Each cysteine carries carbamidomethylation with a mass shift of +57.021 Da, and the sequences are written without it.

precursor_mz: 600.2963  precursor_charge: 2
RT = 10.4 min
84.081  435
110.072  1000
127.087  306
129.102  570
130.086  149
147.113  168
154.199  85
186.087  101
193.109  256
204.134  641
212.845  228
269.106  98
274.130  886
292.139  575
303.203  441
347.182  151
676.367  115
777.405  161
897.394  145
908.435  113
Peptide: GPHMTSTGQVGK, 99%
PTMs: none; Formula: C49H82N16O17S; Matched intensity: 89%; Cleavages seen: 6 of 11; From protein: Threonine--tRNA ligase (thrS, A0A1I7NWN7); Observed mass: 1198.578 Da; Order not shown by the fragments: G1-H3, S6-Q9
Interpreted peaks: Imm-K-NH3 84.081, Imm-H 110.072, a2 127.087, y1-H2O 129.102, y1-NH3 130.086, y1 147.113, int(GQ) 186.087, y2 204.134, int(HM) 269.106, b3-H2O 274.130, b3 292.139, y3 303.203, y7 676.367, y8 777.405, b9 897.394, y9 908.435

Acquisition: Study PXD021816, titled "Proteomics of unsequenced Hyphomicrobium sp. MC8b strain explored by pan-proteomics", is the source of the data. The sample was sourced from Hyphomicrobium sp. MC8b. The peptides result from digestion with trypsin. Recorded on Q Exactive HF.